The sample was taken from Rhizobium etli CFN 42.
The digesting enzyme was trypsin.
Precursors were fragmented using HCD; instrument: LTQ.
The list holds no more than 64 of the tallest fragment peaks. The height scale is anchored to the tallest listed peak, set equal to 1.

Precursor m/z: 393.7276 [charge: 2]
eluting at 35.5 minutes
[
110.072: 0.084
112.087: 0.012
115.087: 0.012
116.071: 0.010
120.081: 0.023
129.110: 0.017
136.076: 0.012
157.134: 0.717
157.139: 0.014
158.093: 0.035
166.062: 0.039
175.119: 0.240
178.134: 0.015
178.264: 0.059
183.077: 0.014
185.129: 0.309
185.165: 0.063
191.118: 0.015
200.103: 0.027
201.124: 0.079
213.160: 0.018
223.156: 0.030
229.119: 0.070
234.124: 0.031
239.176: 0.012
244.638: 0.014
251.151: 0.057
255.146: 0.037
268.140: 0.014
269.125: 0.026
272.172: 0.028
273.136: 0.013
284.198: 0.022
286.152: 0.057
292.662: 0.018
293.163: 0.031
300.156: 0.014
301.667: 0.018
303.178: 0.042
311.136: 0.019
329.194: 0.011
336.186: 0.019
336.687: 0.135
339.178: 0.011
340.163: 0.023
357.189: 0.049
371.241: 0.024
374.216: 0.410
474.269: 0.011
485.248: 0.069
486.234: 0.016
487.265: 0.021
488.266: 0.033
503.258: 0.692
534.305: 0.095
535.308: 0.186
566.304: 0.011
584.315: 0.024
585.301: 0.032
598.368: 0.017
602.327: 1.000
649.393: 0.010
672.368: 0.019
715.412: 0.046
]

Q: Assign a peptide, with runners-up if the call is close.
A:
1. ALVEAQR, probability 99%

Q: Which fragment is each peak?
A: 112.087 [imm R-NH3], 157.134 [a2], 158.093 [y1-NH3], 175.119 [y1], 185.129 [b2], 185.165 [int(LV-CO)], 200.103 [int(AQ)], 201.124 [int(VE-CO)], 213.160 [int(LV)], 229.119 [int(VE)], 284.198 [b3], 286.152 [y2-NH3], 292.662 [y5-H2O++], 300.156 [int(VEA)], 301.667 [y5++], 303.178 [y2], 357.189 [y3-NH3], 374.216 [y3], 485.248 [y4-H2O], 486.234 [y4-NH3], 503.258 [y4], 584.315 [y5-H2O], 585.301 [y5-NH3], 602.327 [y5], 715.412 [y6]

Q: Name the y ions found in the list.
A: y1, y2, y3, y4, y5 and y6.

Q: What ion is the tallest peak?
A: Peak at m/z 602.327, assigned y5: the last 5 residues (VEAQR), charge 1+.